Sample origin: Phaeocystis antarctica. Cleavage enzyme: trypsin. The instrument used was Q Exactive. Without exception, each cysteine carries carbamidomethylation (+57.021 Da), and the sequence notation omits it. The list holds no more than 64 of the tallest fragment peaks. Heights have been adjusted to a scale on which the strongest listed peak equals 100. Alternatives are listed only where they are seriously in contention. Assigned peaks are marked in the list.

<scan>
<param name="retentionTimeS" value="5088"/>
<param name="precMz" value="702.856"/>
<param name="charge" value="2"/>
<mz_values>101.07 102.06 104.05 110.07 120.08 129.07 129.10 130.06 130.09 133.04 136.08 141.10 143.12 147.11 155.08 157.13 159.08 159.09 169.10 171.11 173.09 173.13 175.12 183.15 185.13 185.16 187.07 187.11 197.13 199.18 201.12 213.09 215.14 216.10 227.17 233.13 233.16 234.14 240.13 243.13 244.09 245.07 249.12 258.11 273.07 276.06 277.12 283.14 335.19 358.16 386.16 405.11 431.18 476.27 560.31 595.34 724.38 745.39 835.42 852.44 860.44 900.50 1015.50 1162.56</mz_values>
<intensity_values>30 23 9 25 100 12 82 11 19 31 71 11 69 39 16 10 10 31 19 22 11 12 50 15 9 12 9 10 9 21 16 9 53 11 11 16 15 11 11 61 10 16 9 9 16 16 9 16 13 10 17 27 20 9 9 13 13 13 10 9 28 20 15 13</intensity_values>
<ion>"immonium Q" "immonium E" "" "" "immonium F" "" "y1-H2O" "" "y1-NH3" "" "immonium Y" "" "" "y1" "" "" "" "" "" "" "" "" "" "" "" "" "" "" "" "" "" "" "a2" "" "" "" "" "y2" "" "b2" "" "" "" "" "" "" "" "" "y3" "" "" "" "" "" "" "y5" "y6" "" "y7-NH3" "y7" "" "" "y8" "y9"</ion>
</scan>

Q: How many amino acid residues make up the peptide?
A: The peptide is 11 residues long.

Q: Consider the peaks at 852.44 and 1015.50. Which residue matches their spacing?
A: That is a gap of 163.06, so it matches tyrosine (Y) (residue mass 163.06).

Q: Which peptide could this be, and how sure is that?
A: IEFYQEFLTSK (firm)